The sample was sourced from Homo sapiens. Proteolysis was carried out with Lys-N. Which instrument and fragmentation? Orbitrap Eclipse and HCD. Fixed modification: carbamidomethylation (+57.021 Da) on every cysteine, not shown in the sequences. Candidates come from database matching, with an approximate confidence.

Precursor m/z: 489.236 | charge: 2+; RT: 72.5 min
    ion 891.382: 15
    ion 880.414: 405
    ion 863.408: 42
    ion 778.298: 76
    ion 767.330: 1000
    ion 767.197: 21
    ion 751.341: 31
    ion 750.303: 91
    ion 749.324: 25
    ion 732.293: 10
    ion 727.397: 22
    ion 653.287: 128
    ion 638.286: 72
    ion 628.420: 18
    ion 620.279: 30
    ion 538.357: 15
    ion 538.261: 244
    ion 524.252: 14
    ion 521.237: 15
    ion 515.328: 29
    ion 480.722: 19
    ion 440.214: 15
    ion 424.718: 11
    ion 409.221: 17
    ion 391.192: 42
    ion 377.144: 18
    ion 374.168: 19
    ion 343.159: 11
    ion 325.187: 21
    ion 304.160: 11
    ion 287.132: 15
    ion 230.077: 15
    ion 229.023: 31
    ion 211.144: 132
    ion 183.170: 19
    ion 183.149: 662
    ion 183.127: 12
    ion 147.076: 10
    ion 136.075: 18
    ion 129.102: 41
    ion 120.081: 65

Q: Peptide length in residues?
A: 8 amino acid residues.

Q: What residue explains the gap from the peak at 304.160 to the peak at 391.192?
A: Gap of 87.032 observed, consistent with residue mass 87.032 for serine (S).

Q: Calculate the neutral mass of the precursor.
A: Computed: 976.457 Da. Method: (m/z − 1.00728) × 2.

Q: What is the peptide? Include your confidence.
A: PINDFSRE (0.99)

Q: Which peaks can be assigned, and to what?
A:
767.330: y6
183.149: a2
880.414: y7
538.261: y4
211.144: b2
653.287: y5
750.303: y6-NH3
120.081: Imm-F
391.192: y3
749.324: y6-H2O
325.187: b3
480.722: precursor-NH3++
374.168: y3-NH3
377.144: int. NDF
440.214: b4
287.132: y2-NH3
230.077: int. ND
521.237: y4-NH3
343.159: int. IND
304.160: y2

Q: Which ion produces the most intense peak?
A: mz=767.330; ion=y6; description=the last 6 residues (NDFSRE), charge 1+